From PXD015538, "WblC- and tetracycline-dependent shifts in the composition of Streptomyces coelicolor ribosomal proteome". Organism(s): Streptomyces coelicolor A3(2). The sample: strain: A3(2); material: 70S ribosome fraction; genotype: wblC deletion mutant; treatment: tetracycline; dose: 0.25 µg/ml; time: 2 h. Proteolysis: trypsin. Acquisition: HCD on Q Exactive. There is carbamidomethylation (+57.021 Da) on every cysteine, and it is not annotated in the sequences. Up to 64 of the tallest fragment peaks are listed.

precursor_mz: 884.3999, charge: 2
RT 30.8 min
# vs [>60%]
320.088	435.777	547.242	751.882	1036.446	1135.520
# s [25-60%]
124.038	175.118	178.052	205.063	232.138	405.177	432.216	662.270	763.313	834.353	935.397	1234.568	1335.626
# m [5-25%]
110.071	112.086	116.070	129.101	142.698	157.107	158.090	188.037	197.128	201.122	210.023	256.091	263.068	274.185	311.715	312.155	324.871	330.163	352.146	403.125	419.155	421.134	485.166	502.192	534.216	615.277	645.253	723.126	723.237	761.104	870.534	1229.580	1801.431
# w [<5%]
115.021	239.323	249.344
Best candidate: GM[Oxidation]DITVVTTATN[Deamidated]DAEGR
Reliability: 0.99
Other candidates: none
Molecular formula: C70H118N20O31S
Calculated mass: 1766.7993 Da
Mass error: -7.9 ppm
Cleavages seen: 14 of 16
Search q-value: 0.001
Organism: Streptomyces coelicolor
Order taken from the database: G1-M2, A14-E15
Identified fragments: Imm-R-NH3 at 112.086, y1-H2O at 157.107, y1-NH3 at 158.090, y1 at 175.118, int(TV) at 201.122, b2 at 205.063, y2 at 232.138, b3-CH4SO at 256.091, int(M[Oxidation]D) at 263.068, int(DIT-H2O) at 312.155, b3 at 320.088, int(DIT) at 330.163, y4 at 432.216, b5 at 534.216, y5 at 547.242, b6-H2O at 615.277, y6 at 662.270, y7 at 763.313, y8 at 834.353, y9 at 935.397, y10 at 1036.446, y11 at 1135.520, y12 at 1234.568, y13 at 1335.626